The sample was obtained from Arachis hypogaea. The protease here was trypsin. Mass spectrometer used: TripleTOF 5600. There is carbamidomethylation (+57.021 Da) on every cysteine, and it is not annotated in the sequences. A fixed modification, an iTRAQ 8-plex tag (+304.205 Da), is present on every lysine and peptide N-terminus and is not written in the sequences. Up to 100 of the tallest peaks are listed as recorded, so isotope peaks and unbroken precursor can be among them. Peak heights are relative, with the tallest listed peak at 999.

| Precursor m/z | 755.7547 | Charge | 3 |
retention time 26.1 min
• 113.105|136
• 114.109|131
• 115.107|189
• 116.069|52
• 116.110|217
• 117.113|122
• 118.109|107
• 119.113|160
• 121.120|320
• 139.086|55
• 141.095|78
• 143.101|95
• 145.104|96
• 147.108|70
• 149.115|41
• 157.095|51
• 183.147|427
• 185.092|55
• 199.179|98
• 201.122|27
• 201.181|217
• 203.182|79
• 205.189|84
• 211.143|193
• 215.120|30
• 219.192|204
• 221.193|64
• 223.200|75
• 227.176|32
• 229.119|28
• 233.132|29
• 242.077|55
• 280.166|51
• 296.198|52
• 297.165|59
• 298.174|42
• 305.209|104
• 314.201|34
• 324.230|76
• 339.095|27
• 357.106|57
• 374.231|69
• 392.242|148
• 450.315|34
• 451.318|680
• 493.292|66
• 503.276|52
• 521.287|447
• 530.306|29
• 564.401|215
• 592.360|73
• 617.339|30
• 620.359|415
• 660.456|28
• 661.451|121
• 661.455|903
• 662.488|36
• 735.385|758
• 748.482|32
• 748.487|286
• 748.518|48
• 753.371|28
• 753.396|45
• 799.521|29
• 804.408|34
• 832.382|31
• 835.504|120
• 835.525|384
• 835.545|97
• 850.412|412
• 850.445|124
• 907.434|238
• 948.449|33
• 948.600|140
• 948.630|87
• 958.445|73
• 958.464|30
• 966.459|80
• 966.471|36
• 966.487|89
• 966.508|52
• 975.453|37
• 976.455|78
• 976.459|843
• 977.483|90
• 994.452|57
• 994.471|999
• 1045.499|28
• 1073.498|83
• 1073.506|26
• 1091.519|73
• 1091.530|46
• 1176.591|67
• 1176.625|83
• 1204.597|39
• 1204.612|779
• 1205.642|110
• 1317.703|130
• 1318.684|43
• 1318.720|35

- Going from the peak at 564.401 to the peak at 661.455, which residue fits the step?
  They sit 97.054 apart, and that matches proline (P) (residue mass 97.053).

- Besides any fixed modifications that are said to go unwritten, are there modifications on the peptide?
  Yes, the following: deamidation on N5.

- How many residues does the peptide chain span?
  Length: 16 residues.

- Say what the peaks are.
  - 994.471: b7
- 661.455: y3
- 735.385: b4
- 451.318: y1
- 521.287: b2
- 183.147: int. PI-CO
- 620.359: b3
- 850.412: b5
- 835.525: y5
- 121.120: tag reporter
- 748.487: y4
- 907.434: b6
- 116.110: tag reporter
- 564.401: y2
- 211.143: int. PI
- 115.107: tag reporter
- 119.113: tag reporter
- 392.242: b1
- 948.600: y6
- 113.105: tag reporter
- 114.109: tag reporter
- 1317.703: b10
- 117.113: tag reporter
- 118.109: tag reporter
- 199.179: int. II-CO
- 976.455: b7-H2O
- 324.230: int. PII
- 592.360: a3
- 1091.519: b8
- 493.292: a2
- 185.092: int. SP
- 503.276: b2-H2O
- 280.166: int. SPI-H2O
- 298.174: int. SPI
- 1204.597: b9
- 966.471: a7
- 227.176: int. II
- 229.119: int. EV
- 201.122: int. IS
- 1073.506: b8-H2O

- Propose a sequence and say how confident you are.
  #1 SEVDN[Deamidated]GSPIIISSPLK [99%]

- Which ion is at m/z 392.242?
  It is b1 at m/z 392.242: the first residue (S), charge 1+.

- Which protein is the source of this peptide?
  Uncharacterized protein (Ahy_A09g045910, A0A445BNF0), residues 77 to 92.

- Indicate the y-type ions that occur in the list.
  y1, y2, y3, y4, y5 and y6.

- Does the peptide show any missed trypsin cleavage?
  It has none.